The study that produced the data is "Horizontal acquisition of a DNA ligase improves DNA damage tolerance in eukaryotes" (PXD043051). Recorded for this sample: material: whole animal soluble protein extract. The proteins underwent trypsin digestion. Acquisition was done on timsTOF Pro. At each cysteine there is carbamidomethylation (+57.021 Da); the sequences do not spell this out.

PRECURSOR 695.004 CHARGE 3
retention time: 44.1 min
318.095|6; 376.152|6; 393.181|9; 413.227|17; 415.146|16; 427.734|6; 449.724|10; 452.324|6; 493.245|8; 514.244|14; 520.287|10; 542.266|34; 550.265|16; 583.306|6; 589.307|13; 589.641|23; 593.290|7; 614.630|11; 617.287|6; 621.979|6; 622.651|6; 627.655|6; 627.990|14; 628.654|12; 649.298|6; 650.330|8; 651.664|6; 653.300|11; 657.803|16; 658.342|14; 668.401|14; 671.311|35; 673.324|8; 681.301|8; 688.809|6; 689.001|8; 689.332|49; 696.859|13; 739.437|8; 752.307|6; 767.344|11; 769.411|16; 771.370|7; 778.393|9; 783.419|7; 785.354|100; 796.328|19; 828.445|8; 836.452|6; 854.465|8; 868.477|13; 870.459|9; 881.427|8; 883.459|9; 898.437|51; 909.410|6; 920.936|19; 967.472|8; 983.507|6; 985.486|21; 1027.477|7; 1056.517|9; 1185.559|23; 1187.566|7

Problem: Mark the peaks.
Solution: y3 +HTR (413.23), y4 +E (542.27), y5 +E (671.31), y6 +N (785.35), y6++ (393.18), y7 +L (898.44), y7++ (449.72), y8 +E (1027.48), y8++ (514.24), y11++ +TDA (657.80), y13++ +KL (778.39), y15++ +PL (883.46), y15+++ (589.31), b3 +SDD (318.10), b4 +P (415.15), b7 +LKL (769.41), b8 +T (870.46), b9 +D (985.49), b9++ (493.25), b10 +A (1056.52), b11 +E (1185.56), b11++ (593.29), b14++ +LNE (771.37), y5-H2O (653.30), y6-H2O (767.34), b9-H2O (967.47), p-H2O+++ (689.00), p-NH3+++ (689.33), internal PLKL (452.32), internal PLKLTD (668.40), y15+++ iso1 (589.64)

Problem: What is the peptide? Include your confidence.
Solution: SDDPLKLTDAELNEEHTR [0.99]